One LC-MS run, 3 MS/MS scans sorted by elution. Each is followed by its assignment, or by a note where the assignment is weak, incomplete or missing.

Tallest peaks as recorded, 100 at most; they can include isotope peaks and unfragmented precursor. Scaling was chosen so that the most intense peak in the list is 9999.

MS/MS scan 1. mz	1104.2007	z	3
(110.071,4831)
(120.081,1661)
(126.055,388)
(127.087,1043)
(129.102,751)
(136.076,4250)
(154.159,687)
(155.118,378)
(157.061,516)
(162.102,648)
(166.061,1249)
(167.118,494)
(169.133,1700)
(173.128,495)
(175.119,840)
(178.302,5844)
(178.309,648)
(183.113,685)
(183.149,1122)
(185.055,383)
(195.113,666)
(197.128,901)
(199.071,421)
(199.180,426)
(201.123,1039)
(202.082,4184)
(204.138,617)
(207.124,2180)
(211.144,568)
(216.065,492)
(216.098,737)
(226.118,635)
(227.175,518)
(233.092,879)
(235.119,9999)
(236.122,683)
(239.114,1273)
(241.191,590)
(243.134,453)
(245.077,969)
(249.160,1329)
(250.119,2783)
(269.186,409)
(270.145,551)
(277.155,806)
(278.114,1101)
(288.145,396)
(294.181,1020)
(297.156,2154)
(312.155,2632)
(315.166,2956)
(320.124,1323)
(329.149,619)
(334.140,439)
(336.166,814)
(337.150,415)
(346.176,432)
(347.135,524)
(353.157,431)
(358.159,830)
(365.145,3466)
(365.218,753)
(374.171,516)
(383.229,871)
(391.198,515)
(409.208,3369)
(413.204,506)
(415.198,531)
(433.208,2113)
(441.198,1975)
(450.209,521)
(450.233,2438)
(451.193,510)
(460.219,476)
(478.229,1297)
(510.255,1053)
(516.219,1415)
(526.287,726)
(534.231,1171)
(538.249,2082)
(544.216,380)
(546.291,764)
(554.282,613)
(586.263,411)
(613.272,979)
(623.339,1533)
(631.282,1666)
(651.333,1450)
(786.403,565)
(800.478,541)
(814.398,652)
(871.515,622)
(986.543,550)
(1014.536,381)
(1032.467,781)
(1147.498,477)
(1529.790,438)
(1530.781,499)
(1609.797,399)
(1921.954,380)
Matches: unidentified
Neutral mass: 3309.580 Da

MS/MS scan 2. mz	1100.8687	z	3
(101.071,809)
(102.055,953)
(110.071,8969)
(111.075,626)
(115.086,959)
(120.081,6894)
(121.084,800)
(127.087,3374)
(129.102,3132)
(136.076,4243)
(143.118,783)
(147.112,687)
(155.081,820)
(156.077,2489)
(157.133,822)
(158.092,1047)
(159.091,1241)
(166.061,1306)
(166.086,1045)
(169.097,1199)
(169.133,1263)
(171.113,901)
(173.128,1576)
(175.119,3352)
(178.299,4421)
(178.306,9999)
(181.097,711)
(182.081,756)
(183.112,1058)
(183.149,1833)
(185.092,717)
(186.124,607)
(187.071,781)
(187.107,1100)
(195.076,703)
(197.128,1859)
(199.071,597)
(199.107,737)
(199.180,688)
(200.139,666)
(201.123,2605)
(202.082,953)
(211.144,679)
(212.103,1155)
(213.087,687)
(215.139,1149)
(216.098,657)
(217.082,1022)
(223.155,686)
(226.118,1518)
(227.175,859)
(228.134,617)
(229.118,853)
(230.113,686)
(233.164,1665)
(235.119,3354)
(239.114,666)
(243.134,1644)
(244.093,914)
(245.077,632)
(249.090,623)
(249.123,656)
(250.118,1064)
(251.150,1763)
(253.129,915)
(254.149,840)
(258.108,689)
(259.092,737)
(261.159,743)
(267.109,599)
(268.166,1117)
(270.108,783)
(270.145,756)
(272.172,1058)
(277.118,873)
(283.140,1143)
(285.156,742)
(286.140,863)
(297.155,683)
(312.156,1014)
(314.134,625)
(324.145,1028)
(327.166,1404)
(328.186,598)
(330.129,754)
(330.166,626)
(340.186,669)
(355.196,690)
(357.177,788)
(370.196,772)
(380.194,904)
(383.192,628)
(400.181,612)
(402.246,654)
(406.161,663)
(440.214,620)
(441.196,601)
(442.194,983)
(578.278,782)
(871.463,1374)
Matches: no confident match
Neutral mass: 3299.584 Da

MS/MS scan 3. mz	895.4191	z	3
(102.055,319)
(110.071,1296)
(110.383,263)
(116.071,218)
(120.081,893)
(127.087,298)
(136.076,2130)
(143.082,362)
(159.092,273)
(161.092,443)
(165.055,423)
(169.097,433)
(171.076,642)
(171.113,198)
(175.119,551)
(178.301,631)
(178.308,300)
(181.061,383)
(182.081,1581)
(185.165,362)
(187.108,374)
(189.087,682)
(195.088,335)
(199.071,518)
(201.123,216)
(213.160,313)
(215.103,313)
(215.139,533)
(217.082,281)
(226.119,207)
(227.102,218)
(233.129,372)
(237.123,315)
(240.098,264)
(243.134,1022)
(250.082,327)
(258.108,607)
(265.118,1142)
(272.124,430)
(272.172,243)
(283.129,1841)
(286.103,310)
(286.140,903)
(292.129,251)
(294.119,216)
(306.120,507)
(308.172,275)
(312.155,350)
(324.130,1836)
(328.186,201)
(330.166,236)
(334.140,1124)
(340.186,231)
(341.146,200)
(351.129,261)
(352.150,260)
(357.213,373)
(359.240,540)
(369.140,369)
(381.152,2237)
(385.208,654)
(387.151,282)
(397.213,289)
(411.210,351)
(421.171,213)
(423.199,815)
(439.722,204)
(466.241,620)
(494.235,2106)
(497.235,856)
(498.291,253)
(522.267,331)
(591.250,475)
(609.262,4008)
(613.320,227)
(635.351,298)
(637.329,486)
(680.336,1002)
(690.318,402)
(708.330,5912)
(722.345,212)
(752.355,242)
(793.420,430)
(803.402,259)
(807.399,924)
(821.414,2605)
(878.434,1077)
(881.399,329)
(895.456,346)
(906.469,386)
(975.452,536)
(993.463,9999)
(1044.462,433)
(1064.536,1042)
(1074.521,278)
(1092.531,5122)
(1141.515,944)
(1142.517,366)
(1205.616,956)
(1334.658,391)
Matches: no confident match
Neutral mass: 2683.235 Da

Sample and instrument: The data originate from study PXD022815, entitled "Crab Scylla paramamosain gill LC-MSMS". The sample was sourced from Scylla paramamosain. The protease used was trypsin. Note that the data were acquired on Orbitrap Fusion Lumos with HCD fragmentation.